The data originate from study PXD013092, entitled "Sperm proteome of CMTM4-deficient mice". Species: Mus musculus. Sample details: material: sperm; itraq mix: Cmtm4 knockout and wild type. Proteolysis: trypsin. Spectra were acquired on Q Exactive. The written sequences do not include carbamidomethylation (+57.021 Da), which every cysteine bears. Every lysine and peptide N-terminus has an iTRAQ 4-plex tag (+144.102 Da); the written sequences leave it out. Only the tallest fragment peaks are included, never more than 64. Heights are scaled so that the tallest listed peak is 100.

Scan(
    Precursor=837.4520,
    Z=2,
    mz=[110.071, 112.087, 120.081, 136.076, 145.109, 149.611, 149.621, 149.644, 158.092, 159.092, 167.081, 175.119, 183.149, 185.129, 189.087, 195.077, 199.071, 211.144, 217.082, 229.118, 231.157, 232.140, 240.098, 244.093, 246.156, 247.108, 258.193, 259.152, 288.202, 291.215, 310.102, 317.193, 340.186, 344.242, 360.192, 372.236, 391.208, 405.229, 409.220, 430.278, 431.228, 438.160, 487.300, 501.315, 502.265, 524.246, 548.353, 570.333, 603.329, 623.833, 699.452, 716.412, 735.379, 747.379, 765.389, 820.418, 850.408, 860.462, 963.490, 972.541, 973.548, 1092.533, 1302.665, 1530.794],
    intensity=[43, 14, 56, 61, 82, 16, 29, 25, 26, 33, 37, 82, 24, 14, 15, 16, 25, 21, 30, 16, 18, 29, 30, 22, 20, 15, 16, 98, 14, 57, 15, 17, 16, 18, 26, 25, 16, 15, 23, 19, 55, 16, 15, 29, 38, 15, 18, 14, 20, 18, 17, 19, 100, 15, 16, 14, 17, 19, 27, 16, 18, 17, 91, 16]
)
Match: NLPLELDFLNEGR
Confidence: 99%
Competing matches: none in contention
Modified residues: only the fixed ones
Chemical formula: C72[13C]3H120N19[15N]O23
Explained intensity: 40%
Bonds covered: 8 of 12
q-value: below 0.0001
Protein match: AarF domain-containing protein kinase 1 (Adck1, Q9D0L4)
Residues the ladder does not order: P3-L4, F8-E11
Identified fragments:
mz,ion
112.087,immonium R-NH3
120.081,immonium F
145.109,whole tag
158.092,y1-NH3+
175.119,y1+
231.157,a1+
232.140,y2+
259.152,b1+
340.186,internal-PLE
344.242,a2+
372.236,b2+
735.379,y6+
850.408,y7+
963.490,y8+
1092.533,y9+
1302.665,y11+